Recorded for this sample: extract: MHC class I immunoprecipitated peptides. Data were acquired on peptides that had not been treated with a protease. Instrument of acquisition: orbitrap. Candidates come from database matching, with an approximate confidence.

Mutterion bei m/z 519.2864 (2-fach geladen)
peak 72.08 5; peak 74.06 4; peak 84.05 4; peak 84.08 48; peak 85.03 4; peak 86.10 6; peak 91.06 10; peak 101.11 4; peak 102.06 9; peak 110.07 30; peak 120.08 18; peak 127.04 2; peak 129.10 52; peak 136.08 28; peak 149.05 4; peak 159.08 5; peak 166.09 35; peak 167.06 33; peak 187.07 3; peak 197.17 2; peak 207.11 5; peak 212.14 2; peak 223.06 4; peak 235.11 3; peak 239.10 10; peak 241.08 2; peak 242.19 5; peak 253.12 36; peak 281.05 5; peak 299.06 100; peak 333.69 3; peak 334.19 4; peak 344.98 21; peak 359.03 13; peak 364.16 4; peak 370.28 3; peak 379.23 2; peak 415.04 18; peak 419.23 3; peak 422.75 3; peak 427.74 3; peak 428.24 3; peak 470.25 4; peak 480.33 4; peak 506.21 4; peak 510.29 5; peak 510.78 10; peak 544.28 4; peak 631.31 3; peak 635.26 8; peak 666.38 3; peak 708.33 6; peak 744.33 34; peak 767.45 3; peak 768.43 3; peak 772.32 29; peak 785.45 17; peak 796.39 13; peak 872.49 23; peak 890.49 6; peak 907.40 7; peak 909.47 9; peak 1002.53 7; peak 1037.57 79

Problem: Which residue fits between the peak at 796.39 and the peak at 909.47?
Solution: The residue matching the gap of 113.08 is leucine or isoleucine (L/I), residue mass 113.08.

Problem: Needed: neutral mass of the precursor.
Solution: Applying (m/z − 1.00728) × 2 yields 1036.558 Da.

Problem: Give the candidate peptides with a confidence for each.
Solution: KLKQTGESF
Probability correct: 0.99

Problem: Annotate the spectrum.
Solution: immonium T (74.06), immonium E-18 (84.05), immonium K-17 (84.08), immonium L/I (86.10), a1 (101.11), immonium E (102.06), immonium F (120.08), y1 (166.09), y2-18 (235.11), b2 (242.19), y2 (253.12), b3 (370.28), b8-18^2+ (427.74), b8-17^2+ (428.24), b4-18 (480.33), prec-18^2+ (510.29), prec-17^2+ (510.78), b7-18 (767.45), b7-17 (768.43), b7 (785.45), y7 (796.39), b8 (872.49), y8 (909.47), prec (1037.57)

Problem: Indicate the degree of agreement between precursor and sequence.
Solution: Calc. m/z 519.2849, error +2.8 ppm.

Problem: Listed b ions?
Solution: b2, b3, b7 and b8.

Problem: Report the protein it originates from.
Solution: Probable JmjC domain-containing histone demethylation protein 2C (JMJD1C, Q15652), residues 1707 to 1715.